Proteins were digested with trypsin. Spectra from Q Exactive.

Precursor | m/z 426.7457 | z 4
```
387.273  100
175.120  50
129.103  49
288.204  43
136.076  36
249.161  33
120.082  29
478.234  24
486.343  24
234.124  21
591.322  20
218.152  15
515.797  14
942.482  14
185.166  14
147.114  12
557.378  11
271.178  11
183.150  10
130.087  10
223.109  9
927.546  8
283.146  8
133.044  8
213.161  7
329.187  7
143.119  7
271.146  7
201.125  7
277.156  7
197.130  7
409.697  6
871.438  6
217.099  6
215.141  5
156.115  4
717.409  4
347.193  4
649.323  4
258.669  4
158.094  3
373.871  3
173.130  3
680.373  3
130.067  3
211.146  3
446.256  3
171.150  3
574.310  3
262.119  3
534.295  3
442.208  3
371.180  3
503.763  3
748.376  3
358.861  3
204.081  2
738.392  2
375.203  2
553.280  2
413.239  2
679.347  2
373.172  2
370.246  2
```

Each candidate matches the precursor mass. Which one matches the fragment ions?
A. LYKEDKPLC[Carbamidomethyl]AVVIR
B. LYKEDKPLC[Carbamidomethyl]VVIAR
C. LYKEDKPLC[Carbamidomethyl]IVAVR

The answer is A.

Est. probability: 0.99
Ion assignments: 387.273 -> y3; 175.120 -> y1; 288.204 -> y2; 136.076 -> imm Y; 249.161 -> a2; 486.343 -> y4; 185.166 -> int. VI-CO; 557.378 -> y5; 271.178 -> y2-NH3; 183.150 -> int. PL-CO; 927.546 -> y8; 133.044 -> imm C(cam); 213.161 -> int. VI; 277.156 -> b2; 717.409 -> y6; 649.323 -> b5; 158.094 -> y1-NH3; 211.146 -> int. PL; 534.295 -> b4; 373.172 -> int. KED; 370.246 -> y3-NH3